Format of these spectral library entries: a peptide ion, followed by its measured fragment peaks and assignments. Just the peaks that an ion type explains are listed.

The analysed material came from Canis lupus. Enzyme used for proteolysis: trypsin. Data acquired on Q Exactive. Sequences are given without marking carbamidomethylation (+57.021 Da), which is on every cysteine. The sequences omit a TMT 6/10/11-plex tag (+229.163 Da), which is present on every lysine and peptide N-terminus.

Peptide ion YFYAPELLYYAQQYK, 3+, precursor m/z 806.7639
101.0710 [103] Imm-Q, 120.0808 [242] Imm-F, 136.0758 [999] Imm-Y, 199.1082 [97] int(PE-CO)
200.1028 [68] int(AQ), 227.1028 [357] int(PE), 230.1705 [308] tag ion, 257.1247 [51] int(QQ)
299.1393 [138] int(YY-CO), 327.1349 [67] int(YY), 340.1877 [120] int(PEL), 376.2760 [507] y1+
393.2340 [99] b1+, 539.3395 [597] y2+, 540.3054 [85] b2+, 650.3722 [91] y3-NH3+
667.3979 [312] y3+, 703.3661 [279] b3+, 774.4030 [861] b4+, 778.4321 [124] y4-NH3+
795.4566 [205] y4+, 866.4946 [242] y5+, 1000.4987 [708] b6+, 1029.5598 [166] y6+
1113.5839 [422] b7+, 1192.6227 [93] y7+, 1226.6686 [212] b8+, 1389.7374 [57] b9+
Confidence: confident